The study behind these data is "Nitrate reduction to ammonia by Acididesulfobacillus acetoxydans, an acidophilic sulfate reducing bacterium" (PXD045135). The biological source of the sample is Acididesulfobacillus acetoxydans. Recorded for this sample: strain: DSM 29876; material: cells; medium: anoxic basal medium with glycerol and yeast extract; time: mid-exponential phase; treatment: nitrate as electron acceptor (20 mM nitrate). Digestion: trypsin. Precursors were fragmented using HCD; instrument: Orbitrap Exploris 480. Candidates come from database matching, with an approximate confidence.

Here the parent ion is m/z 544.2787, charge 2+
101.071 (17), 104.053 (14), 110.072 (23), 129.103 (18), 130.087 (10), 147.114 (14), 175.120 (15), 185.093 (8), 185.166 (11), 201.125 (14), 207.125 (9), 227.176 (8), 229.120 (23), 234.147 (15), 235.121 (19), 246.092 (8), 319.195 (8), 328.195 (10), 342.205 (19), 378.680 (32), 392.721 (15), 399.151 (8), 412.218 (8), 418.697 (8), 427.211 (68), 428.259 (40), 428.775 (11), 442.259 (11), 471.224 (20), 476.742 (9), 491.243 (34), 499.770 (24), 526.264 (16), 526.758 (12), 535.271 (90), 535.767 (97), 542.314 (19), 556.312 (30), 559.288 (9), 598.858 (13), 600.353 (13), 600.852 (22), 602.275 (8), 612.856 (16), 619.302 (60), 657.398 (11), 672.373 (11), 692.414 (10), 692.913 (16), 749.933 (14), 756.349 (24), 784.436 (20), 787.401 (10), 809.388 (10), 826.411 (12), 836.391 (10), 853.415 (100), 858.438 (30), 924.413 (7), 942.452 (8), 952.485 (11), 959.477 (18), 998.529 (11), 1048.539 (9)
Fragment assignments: nothing assigned
Proposed peptides: no confident match
Neutral mass: 1086.543 Da